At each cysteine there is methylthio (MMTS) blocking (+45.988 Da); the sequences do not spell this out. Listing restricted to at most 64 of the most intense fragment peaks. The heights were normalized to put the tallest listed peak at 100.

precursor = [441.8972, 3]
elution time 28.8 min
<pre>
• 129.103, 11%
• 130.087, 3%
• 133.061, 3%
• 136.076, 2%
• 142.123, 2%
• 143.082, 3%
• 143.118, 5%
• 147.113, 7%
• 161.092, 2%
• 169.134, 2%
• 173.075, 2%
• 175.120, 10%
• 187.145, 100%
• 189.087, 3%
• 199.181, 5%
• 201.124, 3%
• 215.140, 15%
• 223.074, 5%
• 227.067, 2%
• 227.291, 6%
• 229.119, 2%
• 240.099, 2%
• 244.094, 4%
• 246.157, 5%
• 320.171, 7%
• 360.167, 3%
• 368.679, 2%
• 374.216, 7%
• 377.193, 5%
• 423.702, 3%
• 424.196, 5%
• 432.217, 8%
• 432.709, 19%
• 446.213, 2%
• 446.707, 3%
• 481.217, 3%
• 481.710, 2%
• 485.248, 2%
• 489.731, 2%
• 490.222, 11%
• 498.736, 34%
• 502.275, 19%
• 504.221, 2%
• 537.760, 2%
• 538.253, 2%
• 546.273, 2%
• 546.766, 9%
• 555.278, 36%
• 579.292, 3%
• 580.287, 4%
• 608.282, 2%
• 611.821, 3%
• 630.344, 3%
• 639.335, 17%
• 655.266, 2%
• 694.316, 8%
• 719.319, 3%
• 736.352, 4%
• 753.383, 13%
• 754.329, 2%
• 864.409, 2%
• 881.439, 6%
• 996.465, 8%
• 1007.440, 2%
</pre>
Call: TLIDQNHQQAR
Posterior probability: 99%
PTMs: none; Theoretical neutral mass: 1322.6691 Da; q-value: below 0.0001; Precursor neutral mass: 1322.670 Da; Stretches of unproven order: none
Fragment annotation: {"175.120": "y1", "187.145": "a2", "201.124": "int. ID-CO", "215.140": "b2", "229.119": "int. ID", "244.094": "int. DQ", "246.157": "y2", "320.171": "y5(2+)", "368.679": "y6-NH3(2+)", "374.216": "y3", "377.193": "y6(2+)", "432.709": "y7-NH3(2+)", "485.248": "y4-NH3", "489.731": "y8-H2O(2+)", "490.222": "y8-NH3(2+)", "498.736": "y8(2+)", "502.275": "y4", "546.273": "y9-H2O(2+)", "546.766": "y9-NH3(2+)", "555.278": "y9(2+)", "611.821": "y10(2+)", "639.335": "y5", "736.352": "y6-NH3", "753.383": "y6", "864.409": "y7-NH3", "881.439": "y7", "996.465": "y8"}

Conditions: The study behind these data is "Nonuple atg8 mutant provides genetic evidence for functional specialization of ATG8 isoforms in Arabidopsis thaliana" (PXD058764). The analysed material came from Arabidopsis thaliana. Conditions of this sample: strain: Col-0; material: seedlings, 7-day-old; extract: streptavidin pull-down of biotinylated proteins, on-bead trypsin digest. Proteins were proteolysed with trypsin. Peptides were fragmented with HCD and the spectra were recorded on Orbitrap Exploris 480.